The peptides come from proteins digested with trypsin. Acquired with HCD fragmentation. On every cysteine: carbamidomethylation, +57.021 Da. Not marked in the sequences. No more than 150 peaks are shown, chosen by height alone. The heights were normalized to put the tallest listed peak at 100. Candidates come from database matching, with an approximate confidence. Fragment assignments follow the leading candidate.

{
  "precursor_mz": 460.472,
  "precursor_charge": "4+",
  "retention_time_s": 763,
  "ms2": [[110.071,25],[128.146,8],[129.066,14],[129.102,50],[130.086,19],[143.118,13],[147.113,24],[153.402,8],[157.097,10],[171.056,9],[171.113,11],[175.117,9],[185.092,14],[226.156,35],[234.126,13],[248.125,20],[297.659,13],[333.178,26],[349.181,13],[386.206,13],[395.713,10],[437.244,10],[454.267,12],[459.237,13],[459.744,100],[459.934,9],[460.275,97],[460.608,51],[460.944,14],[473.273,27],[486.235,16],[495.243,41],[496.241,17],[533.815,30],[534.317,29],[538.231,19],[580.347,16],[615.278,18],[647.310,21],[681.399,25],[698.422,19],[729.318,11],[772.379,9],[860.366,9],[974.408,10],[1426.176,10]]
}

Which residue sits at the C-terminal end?
Residue: arginine (R).

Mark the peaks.
y1 +R = 175.117, y3 +SS = 349.181, y4 +H = 486.235, y5 +E = 615.278, y6 +N = 729.318, y7 +M = 860.366, y8 +N = 974.408, y9^2+ +T = 538.231, b4 = 495.243, b4^2+ = 248.125, b5^2+ +V = 297.659, b6^2+ +A = 333.178, imm H = 110.071, b4 M+1 = 496.241

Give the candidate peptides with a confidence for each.
SNRHVAVTNMNEHSSR
Match probability: 99%

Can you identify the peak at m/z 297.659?
Ion: b5^2+. m/z: 297.659. Corresponds to the first 5 residues (SNRHV), charge 2+.

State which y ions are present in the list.
y1, y3, y4, y5, y6, y7, y8 and y9.

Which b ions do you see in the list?
b4, b5 and b6.